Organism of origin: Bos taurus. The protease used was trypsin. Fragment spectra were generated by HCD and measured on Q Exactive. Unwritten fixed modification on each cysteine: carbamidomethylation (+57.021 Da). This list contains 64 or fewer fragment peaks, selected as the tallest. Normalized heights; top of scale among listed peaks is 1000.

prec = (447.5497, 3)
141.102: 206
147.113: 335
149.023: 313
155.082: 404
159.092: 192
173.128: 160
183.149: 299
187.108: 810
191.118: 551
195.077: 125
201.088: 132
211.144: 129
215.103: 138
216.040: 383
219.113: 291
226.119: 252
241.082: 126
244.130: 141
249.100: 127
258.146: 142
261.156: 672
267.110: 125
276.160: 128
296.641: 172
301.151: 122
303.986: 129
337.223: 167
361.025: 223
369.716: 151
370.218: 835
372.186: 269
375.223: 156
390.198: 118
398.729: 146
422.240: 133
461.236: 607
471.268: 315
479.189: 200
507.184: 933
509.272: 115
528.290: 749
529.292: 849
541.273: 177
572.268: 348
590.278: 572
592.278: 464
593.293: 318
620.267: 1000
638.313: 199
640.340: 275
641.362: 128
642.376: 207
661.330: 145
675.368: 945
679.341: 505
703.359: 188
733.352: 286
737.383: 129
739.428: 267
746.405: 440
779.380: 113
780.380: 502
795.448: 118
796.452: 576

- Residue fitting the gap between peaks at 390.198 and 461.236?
  That is a gap of 71.038, so it matches alanine (A) (residue mass 71.037).

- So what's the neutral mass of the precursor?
  1339.627 Da, calculated as (m/z − 1.00728) × 3.

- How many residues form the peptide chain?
  11 amino acid residues.

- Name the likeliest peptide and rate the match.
  1. EEEHILEAENK: 99%

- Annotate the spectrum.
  {"147.113": "y1 +K", "261.156": "y2 +N", "390.198": "y3 +E", "461.236": "y4 +A", "590.278": "y5 +E", "703.359": "y6 +L", "244.130": "y2-NH3", "372.186": "y3-H2O", "572.268": "y5-H2O", "241.082": "b2-H2O", "507.184": "b4-H2O", "620.267": "b5-H2O", "733.352": "b6-H2O"}

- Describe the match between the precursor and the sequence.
  The calculated m/z comes out at 447.5491, for an error of +1.3 ppm.

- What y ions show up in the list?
  y1, y2, y3, y4, y5 and y6.

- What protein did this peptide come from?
  B-cell receptor-associated protein 29 (BCAP29, Q32KL9), residues 168 to 178.

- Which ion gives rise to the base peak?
  Peak at m/z 620.267, assigned b5-H2O: the first 5 residues (EEEHI), charge 1+ after loss of water.